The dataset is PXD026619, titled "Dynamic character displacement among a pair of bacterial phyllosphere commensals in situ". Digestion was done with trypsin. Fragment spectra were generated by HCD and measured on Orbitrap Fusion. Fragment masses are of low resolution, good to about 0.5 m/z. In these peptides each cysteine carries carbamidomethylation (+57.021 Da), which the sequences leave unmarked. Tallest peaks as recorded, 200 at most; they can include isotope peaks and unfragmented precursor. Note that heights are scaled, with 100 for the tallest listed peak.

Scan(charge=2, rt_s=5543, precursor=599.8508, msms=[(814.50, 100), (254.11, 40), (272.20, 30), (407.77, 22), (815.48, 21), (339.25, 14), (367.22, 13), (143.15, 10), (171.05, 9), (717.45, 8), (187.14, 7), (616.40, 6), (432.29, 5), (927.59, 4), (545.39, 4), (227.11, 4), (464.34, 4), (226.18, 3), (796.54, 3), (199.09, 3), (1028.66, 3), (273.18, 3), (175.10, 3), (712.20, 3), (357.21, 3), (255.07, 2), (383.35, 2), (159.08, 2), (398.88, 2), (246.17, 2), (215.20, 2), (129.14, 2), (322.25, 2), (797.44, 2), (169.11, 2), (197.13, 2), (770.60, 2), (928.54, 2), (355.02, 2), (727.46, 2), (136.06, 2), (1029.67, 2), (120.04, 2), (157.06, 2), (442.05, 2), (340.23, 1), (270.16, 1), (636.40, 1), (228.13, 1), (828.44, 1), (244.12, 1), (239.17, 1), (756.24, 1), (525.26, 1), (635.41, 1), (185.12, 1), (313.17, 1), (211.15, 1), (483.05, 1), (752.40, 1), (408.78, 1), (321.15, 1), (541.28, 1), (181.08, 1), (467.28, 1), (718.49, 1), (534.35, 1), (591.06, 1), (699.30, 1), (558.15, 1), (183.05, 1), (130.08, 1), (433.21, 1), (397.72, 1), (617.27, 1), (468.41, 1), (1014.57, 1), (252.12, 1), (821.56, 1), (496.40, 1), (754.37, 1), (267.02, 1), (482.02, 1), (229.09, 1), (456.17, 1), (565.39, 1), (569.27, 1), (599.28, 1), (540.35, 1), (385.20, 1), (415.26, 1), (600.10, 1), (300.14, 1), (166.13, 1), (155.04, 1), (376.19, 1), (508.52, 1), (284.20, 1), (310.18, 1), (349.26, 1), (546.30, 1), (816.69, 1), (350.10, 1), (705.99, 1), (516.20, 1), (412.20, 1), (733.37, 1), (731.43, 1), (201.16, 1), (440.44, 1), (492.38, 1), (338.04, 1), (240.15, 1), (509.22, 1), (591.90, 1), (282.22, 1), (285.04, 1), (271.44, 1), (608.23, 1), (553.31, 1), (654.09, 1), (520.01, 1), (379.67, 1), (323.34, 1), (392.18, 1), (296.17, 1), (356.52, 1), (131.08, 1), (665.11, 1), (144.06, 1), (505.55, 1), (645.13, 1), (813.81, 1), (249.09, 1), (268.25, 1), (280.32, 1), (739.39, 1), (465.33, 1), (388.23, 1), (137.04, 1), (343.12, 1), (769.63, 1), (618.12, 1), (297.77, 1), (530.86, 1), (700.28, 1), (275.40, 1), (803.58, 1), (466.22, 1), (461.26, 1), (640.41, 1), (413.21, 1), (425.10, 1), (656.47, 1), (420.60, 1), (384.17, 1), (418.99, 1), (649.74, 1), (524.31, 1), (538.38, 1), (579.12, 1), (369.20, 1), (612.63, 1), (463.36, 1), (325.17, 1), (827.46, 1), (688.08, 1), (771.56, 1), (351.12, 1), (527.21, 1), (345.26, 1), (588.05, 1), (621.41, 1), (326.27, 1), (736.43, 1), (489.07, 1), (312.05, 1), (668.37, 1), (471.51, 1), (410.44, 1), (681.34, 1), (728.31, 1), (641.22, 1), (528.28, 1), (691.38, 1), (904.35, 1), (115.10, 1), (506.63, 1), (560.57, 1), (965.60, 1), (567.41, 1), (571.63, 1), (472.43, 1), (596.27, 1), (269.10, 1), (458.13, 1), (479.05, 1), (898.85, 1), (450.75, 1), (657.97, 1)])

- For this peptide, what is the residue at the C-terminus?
  Arginine, written R.

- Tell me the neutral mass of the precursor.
  1197.687 Da, which is the difference m/z − 1.00728 multiplied by 2.

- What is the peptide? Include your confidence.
  GLTLPTAIWAR
Estimated confidence: very high
Alternative assignments: none

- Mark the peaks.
  y7: 814.50
b3-H2O: 254.11
b3: 272.20
y7^2+: 407.77
y7 13C: 815.48
b4-H2O: 367.22
a2: 143.15
b2: 171.05
y6: 717.45
y5: 616.40
y3: 432.29
y8: 927.59
y4: 545.39
y7-H2O: 796.54
y9: 1028.66
y1: 175.10
a4: 357.21
immonium W: 159.08
y7-H2O^2+: 398.88
y2: 246.17
y8 13C: 928.54
y9 13C: 1029.67
y6 13C: 718.49
y3 13C: 433.21
y5 13C: 617.27
y4 13C: 546.30

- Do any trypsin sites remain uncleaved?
  Zero missed sites.

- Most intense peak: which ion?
  m/z 814.50 is assigned as y7, that is, the last 7 residues (PTAIWAR), charge 1+.

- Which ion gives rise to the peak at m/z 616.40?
  m/z 616.40 is labelled y5, which refers to the last 5 residues (AIWAR), charge 1+.

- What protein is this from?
  SAM-dependent methyltransferase (HKX05_10775, A0A7Y7QYA3, Sphingomonas sanguinis), residues 276 to 286 (other genes whose proteins hold it: 4).